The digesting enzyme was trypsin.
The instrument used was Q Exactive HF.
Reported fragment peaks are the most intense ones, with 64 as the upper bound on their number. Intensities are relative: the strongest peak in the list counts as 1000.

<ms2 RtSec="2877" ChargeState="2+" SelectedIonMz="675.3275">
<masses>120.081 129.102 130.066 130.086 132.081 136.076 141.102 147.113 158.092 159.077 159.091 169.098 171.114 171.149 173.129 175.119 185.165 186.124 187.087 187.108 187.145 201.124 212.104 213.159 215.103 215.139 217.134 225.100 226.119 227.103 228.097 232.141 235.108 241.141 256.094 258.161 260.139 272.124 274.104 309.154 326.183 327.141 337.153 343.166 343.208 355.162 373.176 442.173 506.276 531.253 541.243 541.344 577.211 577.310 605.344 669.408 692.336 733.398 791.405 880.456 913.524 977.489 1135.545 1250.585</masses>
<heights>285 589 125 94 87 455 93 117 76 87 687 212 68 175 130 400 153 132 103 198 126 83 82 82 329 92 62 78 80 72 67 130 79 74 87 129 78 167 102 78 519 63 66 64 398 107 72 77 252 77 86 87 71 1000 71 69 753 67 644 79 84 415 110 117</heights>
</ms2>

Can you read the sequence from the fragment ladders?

In neutral form, the 2+ precursor at m/z 675.3275 has a mass of 1348.640 Da.

y ions read from the C-terminal end; the starting point is water plus a proton (19.018):
y1 175.119: +156.101 = R
y3 343.208: +168.089 = a gap that fits A + P (order open)
y4 506.276: +163.068 = Y
y5 577.310: +71.034 = A
y6 692.336: +115.026 = D
y7 791.405: +99.069 = V
y8 977.489: +186.084 = W
y10 1135.545: +158.056 = a gap that fits A + S, or G + T (order open)
y11 1250.585: +115.040 = D
MH+ minus the last y ion: 99.06 = V

We read the b series from the N-terminus, starting from a proton (1.007):
b2 215.103: +214.096 = a gap that fits D + V (order open)
b3 272.124: +57.021 = G
b4 373.176: +101.052 = T

Result: VDGTWVDAY[168.089 Da]R, incomplete where a mass is shown.

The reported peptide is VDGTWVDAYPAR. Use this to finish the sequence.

168.089: PA, 168.090 by calculation
Its calculated mass is 1348.641 Da, and the precursor gives 1348.640.

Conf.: near certain
Peaks accounted for:
m/z 577.310: y5
m/z 692.336: y6
m/z 159.091: W immonium
m/z 791.405: y7
m/z 326.183: y3-NH3
m/z 136.076: Y immonium
m/z 977.489: y8
m/z 175.119: y1
m/z 343.208: y3
m/z 215.103: b2
m/z 506.276: y4
m/z 169.098: internal PA
m/z 187.108: a2
m/z 272.124: b3
m/z 1250.585: y11
m/z 1135.545: y10
m/z 355.162: b4-H2O
m/z 274.104: internal DGT
m/z 141.102: internal PA-CO
m/z 159.077: internal GT
m/z 256.094: internal DGT-H2O
m/z 541.243: b5-H2O
m/z 235.108: internal AY
m/z 531.253: y9-NH3^2
m/z 158.092: y1-NH3
m/z 373.176: b4